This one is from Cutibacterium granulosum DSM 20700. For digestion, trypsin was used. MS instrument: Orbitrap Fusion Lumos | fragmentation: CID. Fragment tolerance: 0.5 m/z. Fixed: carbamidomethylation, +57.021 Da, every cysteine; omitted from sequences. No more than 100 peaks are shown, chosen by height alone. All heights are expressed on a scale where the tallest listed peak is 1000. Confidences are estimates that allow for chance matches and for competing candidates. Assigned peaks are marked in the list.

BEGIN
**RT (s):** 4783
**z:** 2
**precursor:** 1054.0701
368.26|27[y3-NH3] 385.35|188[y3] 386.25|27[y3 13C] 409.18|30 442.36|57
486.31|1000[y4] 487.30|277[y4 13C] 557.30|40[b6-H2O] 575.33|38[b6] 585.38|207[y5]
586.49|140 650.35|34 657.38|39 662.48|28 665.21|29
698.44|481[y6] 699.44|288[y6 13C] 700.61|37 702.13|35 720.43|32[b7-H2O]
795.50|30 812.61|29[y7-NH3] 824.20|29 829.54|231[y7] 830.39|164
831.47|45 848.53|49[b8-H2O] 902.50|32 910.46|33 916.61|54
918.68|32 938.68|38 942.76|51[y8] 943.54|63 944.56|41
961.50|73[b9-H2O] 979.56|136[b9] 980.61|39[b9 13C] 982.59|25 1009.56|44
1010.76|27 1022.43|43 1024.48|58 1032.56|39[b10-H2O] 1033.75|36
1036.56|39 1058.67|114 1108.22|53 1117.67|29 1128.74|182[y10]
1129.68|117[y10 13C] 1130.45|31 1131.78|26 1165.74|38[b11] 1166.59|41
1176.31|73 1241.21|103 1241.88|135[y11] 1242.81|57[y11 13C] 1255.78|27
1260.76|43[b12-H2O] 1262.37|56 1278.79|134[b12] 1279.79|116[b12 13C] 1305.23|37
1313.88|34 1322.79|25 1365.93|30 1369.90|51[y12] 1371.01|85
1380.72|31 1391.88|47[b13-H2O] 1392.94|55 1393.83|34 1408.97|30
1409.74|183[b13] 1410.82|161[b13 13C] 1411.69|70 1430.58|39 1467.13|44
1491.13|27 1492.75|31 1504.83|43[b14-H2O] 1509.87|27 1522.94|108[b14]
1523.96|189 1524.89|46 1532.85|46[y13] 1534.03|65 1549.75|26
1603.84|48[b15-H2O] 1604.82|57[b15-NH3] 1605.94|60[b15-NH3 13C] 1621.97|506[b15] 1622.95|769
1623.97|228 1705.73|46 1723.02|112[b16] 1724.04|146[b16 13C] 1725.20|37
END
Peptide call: STLAAMYQIADIMIVTPLR, 99%
Modifications: none
Chemical formula: C94H159N23O27S2
Precursor error: +1.9 ppm
Intensity explained: 60%
Bond coverage: 10 of 18